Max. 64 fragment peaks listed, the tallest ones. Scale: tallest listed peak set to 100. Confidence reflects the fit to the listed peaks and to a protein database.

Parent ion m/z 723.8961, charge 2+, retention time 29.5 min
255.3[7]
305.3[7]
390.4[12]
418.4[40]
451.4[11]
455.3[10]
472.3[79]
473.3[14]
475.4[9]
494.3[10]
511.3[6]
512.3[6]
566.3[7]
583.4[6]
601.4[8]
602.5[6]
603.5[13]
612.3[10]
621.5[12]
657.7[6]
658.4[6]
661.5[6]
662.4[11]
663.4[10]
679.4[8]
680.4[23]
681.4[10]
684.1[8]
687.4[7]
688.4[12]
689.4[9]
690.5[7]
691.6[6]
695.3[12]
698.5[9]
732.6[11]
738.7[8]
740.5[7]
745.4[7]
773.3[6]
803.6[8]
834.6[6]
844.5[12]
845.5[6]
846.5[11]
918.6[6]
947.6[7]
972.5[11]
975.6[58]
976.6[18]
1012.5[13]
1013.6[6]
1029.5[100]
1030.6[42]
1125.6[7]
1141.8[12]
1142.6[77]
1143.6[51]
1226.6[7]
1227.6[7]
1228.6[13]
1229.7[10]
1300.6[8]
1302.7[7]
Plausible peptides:
1. [+304.2054]-IGQENEPSIR - 0.99
Modifications: an iTRAQ 8-plex tag on the N-terminus; Theoretical neutral mass: 1445.7781 Da; Precursor error: -0.3 ppm; Intensity explained: 65%; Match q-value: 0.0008; Observed mass: 1445.778 Da
Fragment ions:
255.3[7] = ?
305.3[7] = ?
390.4[12] = a1
418.4[40] = b1
451.4[11] = ?
455.3[10] = y4-NH3
472.3[79] = y4
473.3[14] = y4 isotope
475.4[9] = b2
494.3[10] = ?
511.3[6] = ?
512.3[6] = ?
566.3[7] = ?
583.4[6] = y5-H2O
601.4[8] = y5
602.5[6] = ?
603.5[13] = b3
612.3[10] = ?
621.5[12] = ?
657.7[6] = ?
658.4[6] = ?
661.5[6] = ?
662.4[11] = ?
663.4[10] = ?
679.4[8] = ?
680.4[23] = ?
681.4[10] = ?
684.1[8] = ?
687.4[7] = ?
688.4[12] = ?
689.4[9] = ?
690.5[7] = ?
691.6[6] = ?
695.3[12] = ?
698.5[9] = y6-NH3
732.6[11] = b4
738.7[8] = ?
740.5[7] = ?
745.4[7] = ?
773.3[6] = ?
803.6[8] = ?
834.6[6] = ?
844.5[12] = y7
845.5[6] = y7 isotope
846.5[11] = b5
918.6[6] = ?
947.6[7] = a6
972.5[11] = y8
975.6[58] = b6
976.6[18] = b6 isotope
1012.5[13] = y9-NH3
1013.6[6] = y9-NH3 isotope
1029.5[100] = y9
1030.6[42] = y9 isotope
1125.6[7] = ?
1141.8[12] = ?
1142.6[77] = b8-NH3
1143.6[51] = b8-NH3 isotope
1226.6[7] = ?
1227.6[7] = ?
1228.6[13] = ?
1229.7[10] = ?
1300.6[8] = ?
1302.7[7] = ?

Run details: The sample derives from Rattus rattus. Experimental condition: material: INS-1E insulinoma cells; strain: INS-1E. Cleavage enzyme: trypsin. Spectra from LTQ Orbitrap Velos, fragmentation method CID. Low-resolution MS/MS; allow 0.5 m/z on fragment masses.